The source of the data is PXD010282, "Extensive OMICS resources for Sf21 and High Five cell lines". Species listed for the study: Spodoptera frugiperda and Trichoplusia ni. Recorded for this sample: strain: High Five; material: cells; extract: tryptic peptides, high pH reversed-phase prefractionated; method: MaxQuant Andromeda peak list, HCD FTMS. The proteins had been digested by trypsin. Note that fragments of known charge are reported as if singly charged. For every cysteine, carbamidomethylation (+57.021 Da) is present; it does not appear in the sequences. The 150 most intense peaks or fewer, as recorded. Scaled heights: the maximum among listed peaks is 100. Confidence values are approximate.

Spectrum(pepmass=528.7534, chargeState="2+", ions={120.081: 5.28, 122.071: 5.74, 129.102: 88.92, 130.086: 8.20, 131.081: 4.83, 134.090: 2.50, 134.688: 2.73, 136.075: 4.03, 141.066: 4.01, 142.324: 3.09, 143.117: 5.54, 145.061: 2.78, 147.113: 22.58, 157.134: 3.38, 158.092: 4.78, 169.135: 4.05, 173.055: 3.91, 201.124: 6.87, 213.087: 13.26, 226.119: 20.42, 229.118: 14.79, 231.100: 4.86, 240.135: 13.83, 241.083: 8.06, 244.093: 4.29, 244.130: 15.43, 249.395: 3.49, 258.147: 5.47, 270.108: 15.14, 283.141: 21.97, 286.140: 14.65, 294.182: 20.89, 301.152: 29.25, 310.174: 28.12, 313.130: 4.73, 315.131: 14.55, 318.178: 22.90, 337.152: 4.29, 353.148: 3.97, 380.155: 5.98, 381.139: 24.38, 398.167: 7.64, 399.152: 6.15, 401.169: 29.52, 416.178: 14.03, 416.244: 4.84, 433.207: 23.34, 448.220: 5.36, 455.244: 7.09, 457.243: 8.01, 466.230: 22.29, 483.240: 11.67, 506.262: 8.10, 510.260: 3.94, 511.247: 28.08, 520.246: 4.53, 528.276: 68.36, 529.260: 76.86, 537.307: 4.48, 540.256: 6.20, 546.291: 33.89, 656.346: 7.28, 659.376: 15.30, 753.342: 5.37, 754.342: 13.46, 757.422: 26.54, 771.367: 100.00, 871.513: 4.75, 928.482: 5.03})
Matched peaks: y1 (147.11), y2 (310.17), y3 (457.24), y5 (656.35), y6 (771.37), b2 (173.06), b3 (286.14), b4 (401.17), y1-18 (129.10), y1-17 (130.09), y4-17 (511.25), y6-17 (754.34), a2 (145.06), a3 (258.15), precursor-17^2 (520.25), int. DQA (315.13), immonium F (120.08), immonium Y (136.08)
Assignment: DGIDQAFYK
ID confidence: secure, 99%
Next best: none
Formula: C48H69N11O16; Monoisotopic mass: 1055.4924 Da; Precursor error: -0.1 ppm; Intensity explained: 37%; Backbone bonds with an ion: 6 of 8; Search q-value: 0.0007; Species: Trichoplusia ni; Order taken from the database: D1-G2, Q5-A6